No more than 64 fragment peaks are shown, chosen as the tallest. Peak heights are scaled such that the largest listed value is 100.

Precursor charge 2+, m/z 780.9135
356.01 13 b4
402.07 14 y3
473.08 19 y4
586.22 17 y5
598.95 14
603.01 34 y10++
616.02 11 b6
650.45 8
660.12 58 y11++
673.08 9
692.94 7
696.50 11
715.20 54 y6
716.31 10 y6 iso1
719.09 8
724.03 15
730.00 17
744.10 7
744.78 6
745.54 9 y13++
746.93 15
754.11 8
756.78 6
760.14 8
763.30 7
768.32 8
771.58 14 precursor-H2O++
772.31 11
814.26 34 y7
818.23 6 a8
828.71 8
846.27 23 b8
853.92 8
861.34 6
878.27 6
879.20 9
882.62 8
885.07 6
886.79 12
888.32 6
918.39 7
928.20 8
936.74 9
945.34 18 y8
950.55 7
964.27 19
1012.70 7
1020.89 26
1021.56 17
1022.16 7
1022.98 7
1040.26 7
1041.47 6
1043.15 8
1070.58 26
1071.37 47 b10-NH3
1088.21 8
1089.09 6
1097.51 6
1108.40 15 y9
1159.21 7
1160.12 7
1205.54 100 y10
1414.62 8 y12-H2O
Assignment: AGLNPYMVEIANIR
Confidence: 99%
Modifications: none
Monoisotopic mass: 1559.8130 Da
Share of listed intensity explained: 54%
Bond coverage: 10 of 13
Neutral mass: 1559.812 Da

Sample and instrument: Protein digestion was performed with trypsin. Acquired on Orbitrap Fusion Lumos with CID. Fragments were measured at unit resolution, so match them within 0.5 m/z.